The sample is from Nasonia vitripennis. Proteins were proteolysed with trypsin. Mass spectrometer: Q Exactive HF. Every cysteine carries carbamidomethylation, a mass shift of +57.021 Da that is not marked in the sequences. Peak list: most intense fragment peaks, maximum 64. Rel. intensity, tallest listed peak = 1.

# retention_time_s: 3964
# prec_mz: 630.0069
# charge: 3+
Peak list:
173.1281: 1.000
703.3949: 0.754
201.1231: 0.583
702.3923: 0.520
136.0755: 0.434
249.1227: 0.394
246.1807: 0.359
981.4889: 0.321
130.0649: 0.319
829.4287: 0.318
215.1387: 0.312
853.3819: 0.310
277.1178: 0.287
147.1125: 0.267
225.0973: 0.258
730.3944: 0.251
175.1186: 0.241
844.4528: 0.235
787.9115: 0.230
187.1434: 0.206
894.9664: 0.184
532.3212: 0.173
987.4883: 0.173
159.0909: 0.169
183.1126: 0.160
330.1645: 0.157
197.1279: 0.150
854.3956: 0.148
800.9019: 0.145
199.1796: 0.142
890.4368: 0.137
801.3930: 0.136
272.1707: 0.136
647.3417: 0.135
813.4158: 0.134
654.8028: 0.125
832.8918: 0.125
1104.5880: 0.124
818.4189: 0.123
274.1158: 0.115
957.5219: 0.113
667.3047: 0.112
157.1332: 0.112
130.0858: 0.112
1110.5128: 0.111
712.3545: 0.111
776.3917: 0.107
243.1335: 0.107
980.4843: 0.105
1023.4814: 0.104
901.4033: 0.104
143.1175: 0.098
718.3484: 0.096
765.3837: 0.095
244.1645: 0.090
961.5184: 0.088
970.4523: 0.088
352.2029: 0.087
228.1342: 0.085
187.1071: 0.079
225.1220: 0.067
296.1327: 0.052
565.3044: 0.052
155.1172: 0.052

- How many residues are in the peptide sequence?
  The peptide has 16 residues.

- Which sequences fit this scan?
  VTLDVQQFKPEEIDVK
Est. probability: 0.99

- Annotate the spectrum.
  m/z 130.09: y1-NH3
m/z 147.11: y1
m/z 173.13: a2
m/z 183.11: b2-H2O
m/z 201.12: b2
m/z 246.18: y2
m/z 330.16: internal-TLD
m/z 730.39: y12++
m/z 787.91: y13++
m/z 813.42: b14-NH3++
m/z 829.43: y7
m/z 844.45: y14++
m/z 894.97: y15++
m/z 957.52: y8
m/z 1104.59: y9